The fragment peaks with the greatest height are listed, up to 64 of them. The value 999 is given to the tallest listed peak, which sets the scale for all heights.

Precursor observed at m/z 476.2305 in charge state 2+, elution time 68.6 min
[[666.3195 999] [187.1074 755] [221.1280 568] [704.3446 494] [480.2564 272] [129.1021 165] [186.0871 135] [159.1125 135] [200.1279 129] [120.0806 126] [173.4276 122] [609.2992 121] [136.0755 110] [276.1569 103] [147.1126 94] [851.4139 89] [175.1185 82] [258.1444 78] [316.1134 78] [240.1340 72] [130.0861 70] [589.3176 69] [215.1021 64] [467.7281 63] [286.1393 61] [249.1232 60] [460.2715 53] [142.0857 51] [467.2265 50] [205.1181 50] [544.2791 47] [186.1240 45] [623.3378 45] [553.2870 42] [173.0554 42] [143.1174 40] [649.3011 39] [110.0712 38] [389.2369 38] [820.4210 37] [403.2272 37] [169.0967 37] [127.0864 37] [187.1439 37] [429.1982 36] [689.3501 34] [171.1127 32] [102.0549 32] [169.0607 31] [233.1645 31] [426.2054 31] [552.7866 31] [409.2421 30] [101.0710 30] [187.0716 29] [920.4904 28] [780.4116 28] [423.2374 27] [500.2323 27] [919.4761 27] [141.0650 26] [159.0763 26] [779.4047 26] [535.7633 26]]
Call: DGIGEGFTR 0.99
Modified residues: none | Chemical formula: C40H62N12O15 | Calculated monoisotopic mass: 950.4458 Da | Precursor error: +0.7 ppm | Matched intensity: 30% | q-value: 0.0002 | Measured neutral mass: 950.446 Da | Order taken from the database: D1-G2, F7-T8
Fragment ions: y1 +R = 175.1185; y3 +FT = 423.2374; y4 +G = 480.2564; y5 +E = 609.2992; y6 +G = 666.3195; y7 +I = 779.4047; b2 +DG = 173.0554; b3 +I = 286.1393; a3 = 258.1444; parent-H2O^2 = 467.2265; immonium E = 102.0549; immonium F = 120.0806

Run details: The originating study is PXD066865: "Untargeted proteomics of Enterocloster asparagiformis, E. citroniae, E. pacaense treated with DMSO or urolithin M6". Conditions of this sample: material: cell lysate; treatment: vehicle (DMSO); time: 4 h. The protease used was trypsin. Instrument used: Orbitrap Fusion.